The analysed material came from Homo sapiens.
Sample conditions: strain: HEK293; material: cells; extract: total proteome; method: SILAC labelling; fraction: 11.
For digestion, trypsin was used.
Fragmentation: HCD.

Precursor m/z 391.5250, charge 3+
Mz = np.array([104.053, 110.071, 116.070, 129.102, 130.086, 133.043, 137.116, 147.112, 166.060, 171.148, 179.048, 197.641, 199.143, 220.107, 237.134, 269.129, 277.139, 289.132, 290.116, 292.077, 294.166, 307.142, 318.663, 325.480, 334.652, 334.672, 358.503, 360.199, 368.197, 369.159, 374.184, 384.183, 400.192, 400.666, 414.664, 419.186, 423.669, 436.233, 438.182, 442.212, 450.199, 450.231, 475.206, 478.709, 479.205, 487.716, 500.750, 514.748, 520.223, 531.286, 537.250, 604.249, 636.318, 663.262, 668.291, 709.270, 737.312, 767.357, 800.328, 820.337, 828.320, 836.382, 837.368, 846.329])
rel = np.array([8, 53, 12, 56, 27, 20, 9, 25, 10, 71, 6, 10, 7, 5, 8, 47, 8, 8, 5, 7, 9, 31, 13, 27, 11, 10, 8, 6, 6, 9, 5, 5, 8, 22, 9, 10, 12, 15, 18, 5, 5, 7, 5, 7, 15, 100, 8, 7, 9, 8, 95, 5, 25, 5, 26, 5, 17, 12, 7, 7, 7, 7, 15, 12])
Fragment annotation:
- y1, 147.112
- y2, 307.142
- y3, 438.182
- y6, 837.368
- y6++, 419.186
- y7++, 487.716
- y7+++, 325.480
- y8++, 537.250
- y8+++, 358.503
- b2, 199.143
- b6++, 368.197
- y1-H2O, 129.102
- y1-NH3, 130.086
- y2-H2O, 289.132
- y2-NH3, 290.116
- y5-H2O, 663.262
- y6-NH3, 820.337
- y7-H2O++, 478.709
- y7-NH3++, 479.205
- a2, 171.148
- internal-VH, 237.134
- internal-MC(cam), 292.077
- internal-HR, 294.166
- internal-RQD, 400.192
- M immonium, 104.053
- H immonium, 110.071
- C(cam) immonium, 133.043
What it could be: {"VVHRQDMC(cam)K": "99%"}
Modifications: carbamidomethylation on C8 | Chemical formula: C47H81N17O14S2 | Calculated monoisotopic mass: 1171.5590 Da | Error: -5.0 ppm | Matched intensity: 62% | Backbone bonds with an ion: 6 of 8 | Species: Homo sapiens | Precursor neutral mass: 1171.553 Da